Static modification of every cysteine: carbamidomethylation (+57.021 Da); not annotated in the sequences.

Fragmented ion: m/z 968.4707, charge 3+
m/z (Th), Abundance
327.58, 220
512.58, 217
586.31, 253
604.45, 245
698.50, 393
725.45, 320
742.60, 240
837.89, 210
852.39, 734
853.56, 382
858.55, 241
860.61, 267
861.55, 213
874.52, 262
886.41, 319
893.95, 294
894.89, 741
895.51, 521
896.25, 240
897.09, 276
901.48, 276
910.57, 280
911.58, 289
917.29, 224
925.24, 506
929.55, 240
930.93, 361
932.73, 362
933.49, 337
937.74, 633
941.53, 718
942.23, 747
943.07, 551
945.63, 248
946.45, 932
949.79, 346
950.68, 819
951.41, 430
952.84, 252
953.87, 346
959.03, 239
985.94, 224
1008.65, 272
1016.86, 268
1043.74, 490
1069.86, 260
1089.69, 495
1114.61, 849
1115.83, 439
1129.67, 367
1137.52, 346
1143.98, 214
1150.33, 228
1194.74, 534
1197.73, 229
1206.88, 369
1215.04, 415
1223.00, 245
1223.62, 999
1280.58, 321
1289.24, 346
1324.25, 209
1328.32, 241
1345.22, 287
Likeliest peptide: LAAAMPVAFLEPELNEYNACSVYTTK at M+1 (prob. 55%); alternatively LAAAMPVAFLEPELN(+0.98)EYNACSVYTTK (prob. 35%)
The 1 Da shift has two readings: isotope or deamidation.
Organism: Mus musculus
Observed mass: 2902.390 Da (M+1 peak)
Ions assigned for the leading candidate: {"y(4)": 512.58, "y(6)": 698.50, "b(8) or y(12)++": 725.45, "y(7)": 858.55, "y(15)++": 894.89, "y(8)-H2O": 911.58, "y(8)": 929.55, "b(17)++": 930.93, "b(10)": 985.94, "y(9)": 1043.74, "y(18)++": 1089.69, "b(11)": 1114.61, "y(10)": 1206.88, "y(23)++": 1324.25, "b(24)++": 1328.32}

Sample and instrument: The sample comes from Mus musculus. Protease for the digest: trypsin. The fragmentation method was CID, and the measurements were made on LTQ Orbitrap Elite. Fragment m/z values are accurate only to about 0.5.